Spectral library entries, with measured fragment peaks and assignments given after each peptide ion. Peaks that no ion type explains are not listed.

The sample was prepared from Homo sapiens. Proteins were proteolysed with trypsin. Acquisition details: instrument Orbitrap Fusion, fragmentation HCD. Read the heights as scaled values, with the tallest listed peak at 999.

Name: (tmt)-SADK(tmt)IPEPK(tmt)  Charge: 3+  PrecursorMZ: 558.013
230.169	804	cleaved tag
317.203	113	b1
376.275	127	y1
430.765	253	b4²⁺
473.324	999	y2
487.306	331	b5²⁺
503.264	305	b3
585.385	162	y6²⁺
600.353	161	b7²⁺
602.368	108	y3
699.423	660	y4
973.608	55	b5
Assignment confidence: 0.99

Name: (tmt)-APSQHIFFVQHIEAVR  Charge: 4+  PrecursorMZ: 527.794
120.080	720	immonium F
175.118	437	y1
230.169	807	cleaved tag
301.206	390	b1
375.707	767	b5²⁺
432.250	465	b6²⁺
474.266	577	y4
485.293	243	b3
505.784	399	b7²⁺
579.314	237	b8²⁺
585.355	280	a4
587.348	508	y5
613.349	999	b4
724.411	355	y6
852.471	225	y7
Assignment confidence: 0.99